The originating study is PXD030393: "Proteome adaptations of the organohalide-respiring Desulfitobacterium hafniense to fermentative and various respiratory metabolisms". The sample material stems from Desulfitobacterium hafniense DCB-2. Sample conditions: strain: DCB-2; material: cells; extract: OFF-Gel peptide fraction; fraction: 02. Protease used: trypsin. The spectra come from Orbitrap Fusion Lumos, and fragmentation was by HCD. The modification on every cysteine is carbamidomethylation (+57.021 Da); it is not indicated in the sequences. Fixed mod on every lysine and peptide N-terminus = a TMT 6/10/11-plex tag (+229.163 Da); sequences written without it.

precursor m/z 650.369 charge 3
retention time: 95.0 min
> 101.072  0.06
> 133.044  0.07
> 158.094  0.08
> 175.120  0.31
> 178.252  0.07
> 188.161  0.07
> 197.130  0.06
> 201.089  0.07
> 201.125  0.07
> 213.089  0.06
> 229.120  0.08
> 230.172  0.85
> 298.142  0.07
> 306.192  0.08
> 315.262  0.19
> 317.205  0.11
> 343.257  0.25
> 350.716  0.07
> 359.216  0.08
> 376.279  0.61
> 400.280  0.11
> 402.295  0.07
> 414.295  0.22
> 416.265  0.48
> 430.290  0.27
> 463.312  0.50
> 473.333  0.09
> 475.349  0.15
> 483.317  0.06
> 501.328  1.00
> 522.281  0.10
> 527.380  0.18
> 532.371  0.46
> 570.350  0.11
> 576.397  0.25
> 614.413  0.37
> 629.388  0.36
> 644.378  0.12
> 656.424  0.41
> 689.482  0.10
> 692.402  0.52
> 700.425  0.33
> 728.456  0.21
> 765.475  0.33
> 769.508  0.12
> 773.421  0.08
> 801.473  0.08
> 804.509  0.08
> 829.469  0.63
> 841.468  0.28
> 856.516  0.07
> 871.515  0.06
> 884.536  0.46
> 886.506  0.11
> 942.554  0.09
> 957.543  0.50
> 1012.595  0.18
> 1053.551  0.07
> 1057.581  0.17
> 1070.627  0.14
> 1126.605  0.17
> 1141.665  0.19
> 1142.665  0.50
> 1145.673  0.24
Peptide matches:
1. GITQAELDSLCGVK (prob. 0.99)
PTMs: only the fixed ones
Chemical formula: C78[13C]8H147N19[15N]2O27S
Calculated mass: 1948.0705 Da
Bond coverage: 11 of 13
From protein: Transcriptional regulator, XRE family (Dhaf_1442, B8FNX1)
Protein positions: 43-56
Order taken from the database: G1-I2, S9-L10
Fragment assignments:
> 101.072  0.06 [immonium Q]
> 133.044  0.07 [immonium C(cam)]
> 158.094  0.08 [unknown]
> 175.120  0.31 [unknown]
> 178.252  0.07 [unknown]
> 188.161  0.07 [unknown]
> 197.130  0.06 [unknown]
> 201.089  0.07 [unknown]
> 201.125  0.07 [unknown]
> 213.089  0.06 [unknown]
> 229.120  0.08 [unknown]
> 230.172  0.85 [intact tag]
> 298.142  0.07 [unknown]
> 306.192  0.08 [unknown]
> 315.262  0.19 [unknown]
> 317.205  0.11 [unknown]
> 343.257  0.25 [unknown]
> 350.716  0.07 [unknown]
> 359.216  0.08 [unknown]
> 376.279  0.61 [y1]
> 400.280  0.11 [b2]
> 402.295  0.07 [unknown]
> 414.295  0.22 [unknown]
> 416.265  0.48 [unknown]
> 430.290  0.27 [unknown]
> 463.312  0.50 [unknown]
> 473.333  0.09 [a3]
> 475.349  0.15 [y2]
> 483.317  0.06 [b3-H2O]
> 501.328  1.00 [b3]
> 522.281  0.10 [unknown]
> 527.380  0.18 [unknown]
> 532.371  0.46 [y3]
> 570.350  0.11 [unknown]
> 576.397  0.25 [unknown]
> 614.413  0.37 [unknown]
> 629.388  0.36 [b4]
> 644.378  0.12 [unknown]
> 656.424  0.41 [unknown]
> 689.482  0.10 [unknown]
> 692.402  0.52 [y4]
> 700.425  0.33 [b5]
> 728.456  0.21 [unknown]
> 765.475  0.33 [unknown]
> 769.508  0.12 [unknown]
> 773.421  0.08 [unknown]
> 801.473  0.08 [a6]
> 804.509  0.08 [unknown]
> 829.469  0.63 [b6]
> 841.468  0.28 [unknown]
> 856.516  0.07 [unknown]
> 871.515  0.06 [unknown]
> 884.536  0.46 [unknown]
> 886.506  0.11 [unknown]
> 942.554  0.09 [b7]
> 957.543  0.50 [unknown]
> 1012.595  0.18 [unknown]
> 1053.551  0.07 [unknown]
> 1057.581  0.17 [b8]
> 1070.627  0.14 [unknown]
> 1126.605  0.17 [b9-H2O]
> 1141.665  0.19 [unknown]
> 1142.665  0.50 [unknown]
> 1145.673  0.24 [unknown]
Probable co-eluting peptide: IAIEIDQIR (2+), giving y1 175.120, b2 414.295, y3 416.265, b3 527.380, y5 644.378, b4 656.424, b5 769.508, y6 773.421, b6 884.536, y7 886.506, y8 957.543, b7 1012.595